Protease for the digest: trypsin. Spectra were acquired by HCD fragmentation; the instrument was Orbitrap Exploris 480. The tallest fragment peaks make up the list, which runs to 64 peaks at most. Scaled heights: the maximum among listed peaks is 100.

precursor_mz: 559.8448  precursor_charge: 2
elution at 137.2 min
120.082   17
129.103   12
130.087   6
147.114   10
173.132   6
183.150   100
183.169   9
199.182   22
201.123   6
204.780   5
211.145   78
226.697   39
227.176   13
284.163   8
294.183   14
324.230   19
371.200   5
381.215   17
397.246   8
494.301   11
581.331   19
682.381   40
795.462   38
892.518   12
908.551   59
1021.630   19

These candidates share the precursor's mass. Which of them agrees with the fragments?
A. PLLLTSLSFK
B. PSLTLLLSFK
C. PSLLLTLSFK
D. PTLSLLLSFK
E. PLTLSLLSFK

Final answer: A, PLLLTSLSFK. The b and y ion matches total 11 for A, 5 for B, 5 for C, 5 for D and 7 for E.

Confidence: firm, 99%
Assignments: {"120.082": "immonium F", "129.103": "y1-H2O", "130.087": "y1-NH3", "147.114": "y1", "183.150": "a2", "199.182": "int(LL-CO)", "201.123": "int(SL)", "211.145": "b2", "227.176": "int(LL)", "294.183": "y2", "324.230": "b3", "381.215": "y3", "494.301": "y4", "581.331": "y5", "682.381": "y6", "795.462": "y7", "908.551": "y8", "1021.630": "y9"}